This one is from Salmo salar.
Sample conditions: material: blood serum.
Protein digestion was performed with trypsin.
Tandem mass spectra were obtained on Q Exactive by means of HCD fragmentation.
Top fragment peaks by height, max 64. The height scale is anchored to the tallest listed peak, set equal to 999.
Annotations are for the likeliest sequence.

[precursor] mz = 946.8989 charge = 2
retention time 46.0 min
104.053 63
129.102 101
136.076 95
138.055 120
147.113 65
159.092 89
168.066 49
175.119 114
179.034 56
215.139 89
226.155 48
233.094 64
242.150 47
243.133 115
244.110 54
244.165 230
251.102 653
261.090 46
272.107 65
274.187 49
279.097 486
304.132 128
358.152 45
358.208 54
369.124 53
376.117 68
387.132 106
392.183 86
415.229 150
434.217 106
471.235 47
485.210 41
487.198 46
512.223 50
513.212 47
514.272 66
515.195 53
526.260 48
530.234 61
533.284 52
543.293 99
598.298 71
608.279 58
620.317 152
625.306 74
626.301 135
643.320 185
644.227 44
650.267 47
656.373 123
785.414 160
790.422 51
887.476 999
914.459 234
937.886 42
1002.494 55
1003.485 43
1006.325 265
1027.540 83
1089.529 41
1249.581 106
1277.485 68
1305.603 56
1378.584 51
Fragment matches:
ion	m/z
y1	175.12
y2	274.19
y3	434.22
y4	533.28
y5	620.32
y7	790.42
y8	887.48
y9	1002.49
y10	1089.53
y11	1249.58
b2	272.11
b3	387.13
b5	515.20
b6	644.23
b9	1006.33
b3-H2O	369.12
a2	244.11
a5	487.20
precursor-H2O^2+	937.89
Peptide: C[Pyro-carbamidomethyl]KDGAEC[Carbamidomethyl]SDPGLSVC[Carbamidomethyl]VR - moderate